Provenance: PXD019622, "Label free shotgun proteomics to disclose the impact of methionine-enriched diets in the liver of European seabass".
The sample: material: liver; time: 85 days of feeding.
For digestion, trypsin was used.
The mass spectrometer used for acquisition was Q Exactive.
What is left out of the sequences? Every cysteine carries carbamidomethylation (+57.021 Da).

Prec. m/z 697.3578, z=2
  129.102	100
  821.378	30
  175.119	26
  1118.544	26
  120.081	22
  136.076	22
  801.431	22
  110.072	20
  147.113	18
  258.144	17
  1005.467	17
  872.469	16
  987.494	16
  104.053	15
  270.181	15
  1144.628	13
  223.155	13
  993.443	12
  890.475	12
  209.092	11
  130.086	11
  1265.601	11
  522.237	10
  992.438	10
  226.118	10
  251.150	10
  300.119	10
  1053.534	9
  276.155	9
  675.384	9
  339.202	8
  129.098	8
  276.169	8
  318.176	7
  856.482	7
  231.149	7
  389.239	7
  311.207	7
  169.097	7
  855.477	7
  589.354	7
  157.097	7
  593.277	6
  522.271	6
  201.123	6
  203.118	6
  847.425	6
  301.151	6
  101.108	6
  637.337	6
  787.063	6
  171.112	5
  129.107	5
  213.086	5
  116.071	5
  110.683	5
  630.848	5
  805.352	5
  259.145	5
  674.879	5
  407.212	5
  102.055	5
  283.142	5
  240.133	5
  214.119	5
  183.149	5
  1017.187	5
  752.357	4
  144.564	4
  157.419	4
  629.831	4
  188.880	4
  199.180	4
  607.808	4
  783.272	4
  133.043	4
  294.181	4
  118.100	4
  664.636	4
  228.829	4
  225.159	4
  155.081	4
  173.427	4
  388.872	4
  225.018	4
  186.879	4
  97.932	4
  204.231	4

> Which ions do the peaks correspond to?
y1 +K = 147.113, y2 +E = 276.155, y3 +I = 389.239, y5 +SL = 589.354, y7 +PD = 801.431, y8 +A = 872.469, y9 +D = 987.494, y11 +FM = 1265.601, b2 +KF = 276.169, b3 +M = 407.212, b4 +D = 522.237, b5 +A = 593.277, b7 +PD = 805.352, b9 +SL = 1005.467, b10 +I = 1118.544, y1-H2O = 129.102, y1-NH3 = 130.086, y2-H2O = 258.144, b2-NH3 = 259.145, a1 = 101.108, int PDS = 300.119, imm. E = 102.055, imm. M = 104.053, imm. F = 120.081

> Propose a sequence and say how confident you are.
KFMDAPDSLIEK [0.99]